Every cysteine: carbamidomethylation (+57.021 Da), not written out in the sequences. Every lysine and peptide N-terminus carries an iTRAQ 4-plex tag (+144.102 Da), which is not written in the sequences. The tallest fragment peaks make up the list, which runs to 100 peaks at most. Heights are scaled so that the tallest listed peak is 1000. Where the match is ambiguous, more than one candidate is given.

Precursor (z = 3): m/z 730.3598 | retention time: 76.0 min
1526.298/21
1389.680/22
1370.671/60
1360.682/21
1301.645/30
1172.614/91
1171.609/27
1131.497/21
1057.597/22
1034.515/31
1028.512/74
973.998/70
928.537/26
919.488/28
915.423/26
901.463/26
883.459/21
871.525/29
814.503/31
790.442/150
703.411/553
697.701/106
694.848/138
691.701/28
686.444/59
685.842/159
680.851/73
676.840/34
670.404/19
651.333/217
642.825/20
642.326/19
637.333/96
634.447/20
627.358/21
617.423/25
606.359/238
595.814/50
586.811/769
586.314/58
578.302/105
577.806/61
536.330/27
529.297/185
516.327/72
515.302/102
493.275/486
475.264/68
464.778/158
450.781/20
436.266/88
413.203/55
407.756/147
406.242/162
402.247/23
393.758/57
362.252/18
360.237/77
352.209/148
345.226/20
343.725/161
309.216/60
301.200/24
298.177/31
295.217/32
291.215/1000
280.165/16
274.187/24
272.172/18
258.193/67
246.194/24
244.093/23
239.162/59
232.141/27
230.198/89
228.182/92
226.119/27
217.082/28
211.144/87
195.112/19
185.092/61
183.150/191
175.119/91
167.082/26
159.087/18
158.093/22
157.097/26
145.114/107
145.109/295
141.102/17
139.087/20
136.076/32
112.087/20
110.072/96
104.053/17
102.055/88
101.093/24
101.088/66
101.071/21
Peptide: LSKS(ph)QGGEDESPLSDK
P(correct): 99%
Modifications: phosphorylation on S4; Calculated monoisotopic mass: 2188.0626 Da; Explained intensity: 73%; Protein match: Repressor of RNA polymerase III transcription MAF1 homolog (Maf1, Q9D0U6); Residues: 72-87; Species: Mus musculus; Observed mass: 2188.058 Da; Residues the ladder does not order: S4-E8
Fragment annotation: 101.071 (immonium Q), 102.055 (immonium E), 145.109 (tag ion), 157.097 (int(SP-CO)), 167.082 (int(SP-H2O)), 183.150 (int(PL-CO)), 185.092 (int(SP)), 195.112 (y2-NH3 2+), 211.144 (int(PL)), 217.082 (int(ES)), 230.198 (a1), 244.093 (int(GGE)), 258.193 (b1), 274.187 (y1-NH3), 280.165 (int(SPL-H2O)), 291.215 (y1), 298.177 (int(SPL)), 309.216 (b3 2+), 343.725 (b4-H3PO4 2+), 345.226 (b2), 352.209 (y5 2+), 360.237 (int(SK)), 406.242 (y2), 407.756 (b5-H3PO4 2+), 413.203 (int(PLSD)), 436.266 (b6-H3PO4 2+), 464.778 (b7-H3PO4 2+), 475.264 (y3-H2O), 493.275 (y3), 529.297 (b8-H3PO4 2+), 586.811 (b9-H3PO4 2+), 606.359 (y4), 617.423 (b3), 651.333 (b10-H3PO4 2+), 686.444 (b4-H3PO4), 694.848 (b11-H3PO4 2+), 697.701 (precursor-H3PO4 3+), 703.411 (y5), 790.442 (y6), 814.503 (b5-H3PO4), 871.525 (b6-H3PO4), 919.488 (y7), 928.537 (b7-H3PO4), 1034.515 (y8), 1057.597 (b8-H3PO4), 1172.614 (b9-H3PO4)

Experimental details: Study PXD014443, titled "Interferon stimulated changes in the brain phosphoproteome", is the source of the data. The biological source of the sample is Mus musculus. The study asks how type I interferon (IFN-α) changes protein phosphorylation in the brain. Primary mouse microglia and astrocytes were treated with IFN-α for 0, 5, 15 and 30 min, and cerebella of transgenic GIFN39 mice with brain-targeted IFN-α production were compared with wild-type mice. Conditions were multiplexed with isobaric labels, and peptides were split into phospho-enriched and non-phosphorylated populations with HILIC fractionation. The sample: material: primary astrocytes; extract: singly phosphorylated peptides; fraction: 2. Protein digestion was performed with trypsin. Spectra from Q Exactive.